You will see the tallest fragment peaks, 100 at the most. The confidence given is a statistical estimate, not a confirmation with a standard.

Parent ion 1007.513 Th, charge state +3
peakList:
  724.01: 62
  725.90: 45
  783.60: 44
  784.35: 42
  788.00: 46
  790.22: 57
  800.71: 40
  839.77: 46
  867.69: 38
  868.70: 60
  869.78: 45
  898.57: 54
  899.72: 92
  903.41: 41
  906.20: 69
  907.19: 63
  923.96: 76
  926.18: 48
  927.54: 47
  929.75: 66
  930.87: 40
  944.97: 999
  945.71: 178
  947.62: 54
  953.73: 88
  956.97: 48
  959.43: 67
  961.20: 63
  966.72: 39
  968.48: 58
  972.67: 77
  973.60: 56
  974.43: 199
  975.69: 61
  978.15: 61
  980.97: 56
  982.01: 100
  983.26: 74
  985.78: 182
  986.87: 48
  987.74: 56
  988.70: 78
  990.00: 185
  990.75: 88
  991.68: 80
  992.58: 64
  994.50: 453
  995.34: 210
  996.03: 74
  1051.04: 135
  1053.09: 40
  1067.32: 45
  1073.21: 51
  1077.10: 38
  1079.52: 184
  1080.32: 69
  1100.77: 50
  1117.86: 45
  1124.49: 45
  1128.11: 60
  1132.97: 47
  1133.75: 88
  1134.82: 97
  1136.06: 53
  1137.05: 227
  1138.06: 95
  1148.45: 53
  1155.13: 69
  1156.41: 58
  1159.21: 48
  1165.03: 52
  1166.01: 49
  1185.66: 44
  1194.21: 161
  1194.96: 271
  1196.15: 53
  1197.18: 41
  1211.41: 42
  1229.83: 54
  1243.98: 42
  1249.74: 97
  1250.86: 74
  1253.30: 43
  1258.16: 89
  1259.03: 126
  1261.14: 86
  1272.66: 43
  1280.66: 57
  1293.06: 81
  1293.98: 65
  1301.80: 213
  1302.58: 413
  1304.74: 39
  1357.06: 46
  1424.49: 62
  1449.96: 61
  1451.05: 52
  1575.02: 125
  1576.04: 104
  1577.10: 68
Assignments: -
What it could be: unknown
Measured neutral mass: 3019.517 Da

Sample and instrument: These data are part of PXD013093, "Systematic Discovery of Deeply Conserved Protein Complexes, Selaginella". Sample: Selaginella moellendorffii. Experimental condition: run type: fraction series; material: green tissue; extract: native protein extract, size exclusion chromatography; fraction: SEC fraction 04. enzyme=trypsin. Measured on Orbitrap Fusion Lumos. Fragment m/z values are accurate only to about 0.5.